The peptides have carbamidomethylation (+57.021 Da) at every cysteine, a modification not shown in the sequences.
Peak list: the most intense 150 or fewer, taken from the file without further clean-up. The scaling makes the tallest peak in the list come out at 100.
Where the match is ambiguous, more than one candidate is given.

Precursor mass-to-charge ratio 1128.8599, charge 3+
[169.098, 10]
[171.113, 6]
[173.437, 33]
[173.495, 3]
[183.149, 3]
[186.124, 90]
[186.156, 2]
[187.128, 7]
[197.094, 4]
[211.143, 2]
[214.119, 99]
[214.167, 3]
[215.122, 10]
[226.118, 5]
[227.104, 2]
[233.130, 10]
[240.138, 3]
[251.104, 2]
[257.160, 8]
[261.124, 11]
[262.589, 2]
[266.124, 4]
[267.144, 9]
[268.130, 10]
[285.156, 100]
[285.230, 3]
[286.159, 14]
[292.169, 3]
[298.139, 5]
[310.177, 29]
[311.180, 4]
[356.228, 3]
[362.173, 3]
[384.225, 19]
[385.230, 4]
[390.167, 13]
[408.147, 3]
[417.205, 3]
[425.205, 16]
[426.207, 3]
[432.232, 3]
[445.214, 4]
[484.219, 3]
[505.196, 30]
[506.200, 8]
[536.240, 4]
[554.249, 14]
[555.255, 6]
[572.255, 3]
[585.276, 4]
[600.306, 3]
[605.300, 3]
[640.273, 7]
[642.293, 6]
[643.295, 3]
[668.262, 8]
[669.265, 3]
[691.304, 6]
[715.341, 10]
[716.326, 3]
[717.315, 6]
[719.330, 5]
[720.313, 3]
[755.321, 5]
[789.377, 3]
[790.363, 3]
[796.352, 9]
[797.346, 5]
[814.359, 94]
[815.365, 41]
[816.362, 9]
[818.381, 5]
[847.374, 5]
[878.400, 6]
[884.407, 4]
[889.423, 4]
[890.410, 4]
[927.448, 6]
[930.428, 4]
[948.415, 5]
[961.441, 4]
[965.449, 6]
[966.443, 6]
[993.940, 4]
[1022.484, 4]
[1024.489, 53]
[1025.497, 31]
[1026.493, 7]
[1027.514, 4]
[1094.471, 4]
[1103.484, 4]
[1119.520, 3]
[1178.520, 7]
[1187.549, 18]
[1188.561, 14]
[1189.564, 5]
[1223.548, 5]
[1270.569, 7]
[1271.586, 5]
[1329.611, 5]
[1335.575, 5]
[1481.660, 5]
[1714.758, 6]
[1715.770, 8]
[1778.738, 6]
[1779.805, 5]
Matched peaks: 285.16 b3; 214.12 b2; 814.36 y6; 186.12 a2; 1024.49 y8; 815.37 y6 isotope; 1025.50 y8 isotope; 505.20 PYED internal; 310.18 y2; 384.23 b4; 1187.55 y9; 425.21 y3; 554.25 y4; 1188.56 y9 isotope; 286.16 b3 isotope; 390.17 PYE internal; 261.12 YP internal; 215.12 b2 isotope; 268.13 b3-17; 233.13 YP-28 internal; 816.36 y6 2nd isotope; 796.35 y6-18; 267.14 b3-18; 668.26 PYEDY internal; 506.20 PYED internal isotope; 257.16 a3; 1026.49 y8 2nd isotope; 187.13 a2 isotope; 717.32 y5; 927.45 y7; 171.11 VA internal; 555.26 y4 isotope; 1481.66 y11; 1189.56 y9 2nd isotope; 298.14 PEA internal; 585.28 y9-18^2; 266.12 HQ internal; 536.24 y4-18; 311.18 y2 isotope; 385.23 b4 isotope; 197.09 b2-17; 600.31 PLPYE internal; 669.27 PYEDY internal isotope; 362.17 VFD internal; 356.23 a4; 183.15 PL-28 internal; 426.21 y3 isotope; 227.10 PE internal; 211.14 PL internal
Interpretation: NVAVFDTAFHQTM(+15.99)KPEAFM(+15.99)YPLPYEDYK
P(correct): 90%
Monoisotopic mass: 3383.5519 Da | Matched intensity: 75% | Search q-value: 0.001 | Protein: Acetate kinase (ackA, Q8RED7) | Protein positions: 144-171

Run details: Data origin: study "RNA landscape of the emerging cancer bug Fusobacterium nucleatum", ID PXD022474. Origin (species): Fusobacterium nucleatum subsp. nucleatum ATCC 23726. Recorded for this sample: strain: ATCC 23726. The digestion used trypsin. MS/MS on Orbitrap Fusion, fragmentation by HCD.